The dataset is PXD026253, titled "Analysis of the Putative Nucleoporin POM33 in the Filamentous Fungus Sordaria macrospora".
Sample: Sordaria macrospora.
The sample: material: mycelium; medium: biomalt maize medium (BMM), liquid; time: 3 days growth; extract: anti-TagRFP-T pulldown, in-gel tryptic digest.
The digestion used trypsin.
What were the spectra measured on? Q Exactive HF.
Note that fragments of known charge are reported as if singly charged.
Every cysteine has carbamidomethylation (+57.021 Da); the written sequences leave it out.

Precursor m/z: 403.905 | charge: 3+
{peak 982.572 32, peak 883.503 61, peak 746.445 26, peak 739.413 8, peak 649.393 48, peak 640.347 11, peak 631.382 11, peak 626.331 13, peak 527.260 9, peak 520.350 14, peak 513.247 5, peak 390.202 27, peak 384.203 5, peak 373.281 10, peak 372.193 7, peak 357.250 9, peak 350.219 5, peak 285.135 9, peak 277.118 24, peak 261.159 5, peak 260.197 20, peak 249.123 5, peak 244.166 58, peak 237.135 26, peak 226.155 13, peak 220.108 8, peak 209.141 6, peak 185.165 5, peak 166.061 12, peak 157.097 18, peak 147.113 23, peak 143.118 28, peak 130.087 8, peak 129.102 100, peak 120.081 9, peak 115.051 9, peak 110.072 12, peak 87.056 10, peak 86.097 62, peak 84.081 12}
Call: GGIVHFEILPK
Match probability: 99%
Close rivals: nothing close
Monoisotopic mass: 1208.6917 Da
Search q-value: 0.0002
Species: Sordaria macrospora
Residues whose order the peaks leave open: F6-I8
Identified fragments: {"147.113": "y1", "244.166": "y2", "357.250": "y3", "746.445": "y6", "883.503": "y7", "982.572": "y8", "115.051": "b2", "129.102": "y1-H2O", "130.087": "y1-NH3", "226.155": "y2-H2O", "87.056": "a2", "209.141": "internal VH-CO", "237.135": "internal VH", "249.123": "internal FE-CO", "277.118": "internal FE", "285.135": "internal HF", "350.219": "internal IVH", "372.193": "internal FEI-H2O", "384.203": "internal VHF", "390.202": "internal FEI", "513.247": "internal VHFE", "527.260": "internal HFEI", "84.081": "Imm-K-NH3", "86.097": "Imm-L/I", "110.072": "Imm-H", "120.081": "Imm-F"}